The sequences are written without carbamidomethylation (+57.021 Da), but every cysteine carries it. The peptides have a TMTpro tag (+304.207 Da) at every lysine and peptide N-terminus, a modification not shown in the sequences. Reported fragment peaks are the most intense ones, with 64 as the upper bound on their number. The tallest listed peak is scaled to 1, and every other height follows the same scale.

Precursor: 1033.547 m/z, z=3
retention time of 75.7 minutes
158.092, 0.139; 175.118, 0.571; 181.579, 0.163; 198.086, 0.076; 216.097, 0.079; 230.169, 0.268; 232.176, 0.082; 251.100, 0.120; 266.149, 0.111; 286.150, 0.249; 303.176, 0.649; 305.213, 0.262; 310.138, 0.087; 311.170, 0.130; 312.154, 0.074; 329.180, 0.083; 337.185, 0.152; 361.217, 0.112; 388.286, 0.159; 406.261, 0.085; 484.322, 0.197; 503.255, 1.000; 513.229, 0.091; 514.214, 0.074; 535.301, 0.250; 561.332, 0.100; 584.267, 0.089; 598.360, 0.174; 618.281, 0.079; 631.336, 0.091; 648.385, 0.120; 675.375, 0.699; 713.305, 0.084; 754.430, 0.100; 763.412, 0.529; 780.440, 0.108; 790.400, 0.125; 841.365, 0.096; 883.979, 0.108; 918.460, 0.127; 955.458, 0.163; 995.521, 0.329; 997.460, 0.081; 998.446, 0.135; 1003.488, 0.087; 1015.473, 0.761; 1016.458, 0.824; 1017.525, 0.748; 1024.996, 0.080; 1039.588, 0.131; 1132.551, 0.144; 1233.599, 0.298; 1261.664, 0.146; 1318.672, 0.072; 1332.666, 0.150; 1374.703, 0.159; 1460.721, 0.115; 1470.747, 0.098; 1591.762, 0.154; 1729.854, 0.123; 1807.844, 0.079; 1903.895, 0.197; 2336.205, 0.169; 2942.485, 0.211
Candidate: TEIDKPSQMQVTDVQDNSISVR 99%
PTMs: only the fixed ones
Molecular formula: C118[13C]14H222N32[15N]4O46S
Matched intensity: 43%
Backbone bonds with an ion: 17 of 21
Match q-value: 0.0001
Source protein: Fibronectin (Fn1, P11276)
Organism: Mus musculus
Peak assignments: 1017.525 y(9), 675.375 y(6), 175.118 y(1), 763.412 b(4), 1233.599 y(11), 305.213 intact tag, 535.301 b(2), 1903.895 y(17), 598.360 b(5)++, 2336.205 y(18), 1591.762 y(14), 1332.666 y(12), 1132.551 y(10), 158.092 y(1)-NH3, 311.170 int QVT-H2O, 918.460 y(8), 790.400 y(7), 648.385 b(3), 1460.721 y(13), 361.217 y(3), 883.979 b(10)++, 754.430 b(8)++, 561.332 y(5), 406.261 b(1), 329.180 int QVT

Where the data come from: The sample was obtained from Mus musculus. Digestion protease: trypsin. The measurements were made on Orbitrap Fusion Lumos.